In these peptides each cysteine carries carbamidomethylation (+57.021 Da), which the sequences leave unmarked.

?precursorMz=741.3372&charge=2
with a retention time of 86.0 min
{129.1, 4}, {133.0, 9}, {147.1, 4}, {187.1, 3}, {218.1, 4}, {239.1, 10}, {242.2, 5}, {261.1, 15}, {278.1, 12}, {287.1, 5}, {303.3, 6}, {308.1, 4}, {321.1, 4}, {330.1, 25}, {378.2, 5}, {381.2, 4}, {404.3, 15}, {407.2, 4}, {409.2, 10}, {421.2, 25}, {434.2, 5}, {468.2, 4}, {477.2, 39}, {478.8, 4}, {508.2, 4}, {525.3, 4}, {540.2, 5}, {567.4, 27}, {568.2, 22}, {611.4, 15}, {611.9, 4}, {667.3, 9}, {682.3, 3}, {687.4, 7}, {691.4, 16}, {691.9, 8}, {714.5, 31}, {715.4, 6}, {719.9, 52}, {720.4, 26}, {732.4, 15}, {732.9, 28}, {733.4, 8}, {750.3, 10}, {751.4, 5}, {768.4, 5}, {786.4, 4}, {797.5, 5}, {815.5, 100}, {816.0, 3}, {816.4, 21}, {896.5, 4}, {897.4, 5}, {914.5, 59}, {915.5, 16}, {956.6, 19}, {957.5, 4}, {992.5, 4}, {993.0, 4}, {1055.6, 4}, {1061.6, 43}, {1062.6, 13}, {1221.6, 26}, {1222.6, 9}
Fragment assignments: 147.1 (y1 +K), 303.3 (y2 +R), 404.3 (y3 +T), 567.4 (y4 +Y), 714.5 (y5 +F), 815.5 (y6 +T), 914.5 (y7 +V), 1061.6 (y8 +F), 1221.6 (y9 +C), 611.4 (y9 2+), 691.4 (y10 2+ +C), 261.1 (b2 +(carb)-GC), 421.2 (b3 +C), 568.2 (b4 +F), 667.3 (b5 +V), 768.4 (b6 +T), 129.1 (y1-H2O), 797.5 (y6-H2O), 896.5 (y7-H2O), 682.3 (y10-H2O 2+), 750.3 (b6-H2O), 540.2 (a4), 732.4 (precursor-H2O 2+), 715.4 (y5 isotope), 751.4 (b6-H2O isotope), 915.5 (y7 isotope), 1062.6 (y8 isotope), 1222.6 (y9 isotope)
Peptide call: (carb)-GCCFVTFYTRK
Reliability: 90%
Mods: carbamylation on the N-terminus
Formula: C65H96N18O18S2
Calculated monoisotopic mass: 1480.6591 Da
Precursor mass error: +0.5 ppm
Share of listed intensity explained: 58%
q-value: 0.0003
Measured neutral mass: 1480.660 Da
Residues the ladder does not order: none

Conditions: The sample derives from Homo sapiens. Protease used: trypsin. The fragmentation method was HCD, and the measurements were made on Orbitrap Fusion Lumos. Fragment tolerance: 0.5 m/z.